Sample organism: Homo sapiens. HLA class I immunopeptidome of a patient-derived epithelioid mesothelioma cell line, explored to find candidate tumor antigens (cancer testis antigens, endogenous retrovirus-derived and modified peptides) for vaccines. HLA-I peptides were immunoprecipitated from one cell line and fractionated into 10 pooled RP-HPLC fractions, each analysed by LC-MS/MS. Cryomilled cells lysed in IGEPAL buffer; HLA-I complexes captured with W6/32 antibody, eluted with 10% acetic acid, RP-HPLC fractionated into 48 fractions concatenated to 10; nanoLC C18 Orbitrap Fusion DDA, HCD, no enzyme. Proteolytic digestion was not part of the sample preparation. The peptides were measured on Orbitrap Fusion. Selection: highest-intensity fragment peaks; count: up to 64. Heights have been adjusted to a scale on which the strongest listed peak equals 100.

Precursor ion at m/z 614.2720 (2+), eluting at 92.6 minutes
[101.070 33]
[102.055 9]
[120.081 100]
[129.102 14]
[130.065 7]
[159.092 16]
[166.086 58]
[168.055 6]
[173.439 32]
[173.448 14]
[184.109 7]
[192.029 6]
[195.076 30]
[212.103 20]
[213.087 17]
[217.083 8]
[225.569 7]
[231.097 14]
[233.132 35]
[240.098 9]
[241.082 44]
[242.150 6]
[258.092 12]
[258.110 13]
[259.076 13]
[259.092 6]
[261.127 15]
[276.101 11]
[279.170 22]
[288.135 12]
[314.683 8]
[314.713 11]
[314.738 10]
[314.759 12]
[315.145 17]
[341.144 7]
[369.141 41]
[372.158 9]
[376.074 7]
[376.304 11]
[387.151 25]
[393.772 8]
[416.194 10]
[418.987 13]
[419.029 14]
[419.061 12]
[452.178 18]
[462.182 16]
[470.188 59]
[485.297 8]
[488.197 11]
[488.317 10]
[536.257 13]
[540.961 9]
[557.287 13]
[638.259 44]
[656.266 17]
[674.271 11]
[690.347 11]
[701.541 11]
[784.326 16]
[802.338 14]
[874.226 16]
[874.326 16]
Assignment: EEQTWQM[+15.9949]LF
Estimated confidence: 99%
Bonds covered: 6 of 8
Annotated peaks: y1 = 166.086, y2 = 279.170, b2 = 259.092, b3 = 387.151, b4 = 488.197, b6 = 802.338, y4-H2O = 536.257, b2-H2O = 241.082, b3-H2O = 369.141, b4-H2O = 470.188, b5-H2O = 656.266, b6-H2O = 784.326, a1 = 102.055, a2 = 231.097, internal-M[+15.9949]L-CO = 233.132, internal-EQ-H2O = 240.098, internal-EQ = 258.110, internal-M[+15.9949]L = 261.127, internal-QM[+15.9949] = 276.101, internal-TW = 288.135, internal-WQ = 315.145, internal-QTW = 416.194, internal-WQM[+15.9949] = 462.182, imm. Q = 101.070, imm. F = 120.081, imm. W = 159.092